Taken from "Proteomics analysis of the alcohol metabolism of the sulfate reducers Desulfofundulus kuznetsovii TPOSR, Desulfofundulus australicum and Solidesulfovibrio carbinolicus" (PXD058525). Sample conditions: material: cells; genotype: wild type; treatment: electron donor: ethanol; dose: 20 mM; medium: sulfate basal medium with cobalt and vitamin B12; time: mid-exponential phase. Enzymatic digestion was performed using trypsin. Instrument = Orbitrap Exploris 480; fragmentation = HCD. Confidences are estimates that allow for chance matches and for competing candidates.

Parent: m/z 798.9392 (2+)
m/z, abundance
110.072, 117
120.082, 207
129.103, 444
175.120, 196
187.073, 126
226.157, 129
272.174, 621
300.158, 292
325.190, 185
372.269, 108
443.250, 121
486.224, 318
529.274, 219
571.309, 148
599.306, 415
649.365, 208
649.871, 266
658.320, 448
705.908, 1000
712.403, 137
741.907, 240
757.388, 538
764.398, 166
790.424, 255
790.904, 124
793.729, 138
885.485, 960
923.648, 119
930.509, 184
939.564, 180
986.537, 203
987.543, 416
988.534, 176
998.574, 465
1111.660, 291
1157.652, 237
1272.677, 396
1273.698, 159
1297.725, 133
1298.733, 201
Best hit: ADLGELIKVEQEPR
Confidence: near certain
Calculated mass: 1595.8519 Da | Mass error: +7.5 ppm | Cleavages seen: 10 of 13 | Order not shown by the fragments: A1-D2, G4-E5, Q11-E12
Peak assignments:
y12++	705.91
y7	885.49
y2	272.17
y6	757.39
y8	998.57
y5	658.32
b6	599.31
b5	486.22
b3	300.16
y9	1111.66
y11++ iso1	649.87
precursor-NH3++	790.42
y4	529.27
y11++	649.37
y11 iso1	1298.73
y1	175.12
b9	939.56
a6	571.31
b7	712.40
y11	1297.73
b2	187.07
y7++	443.25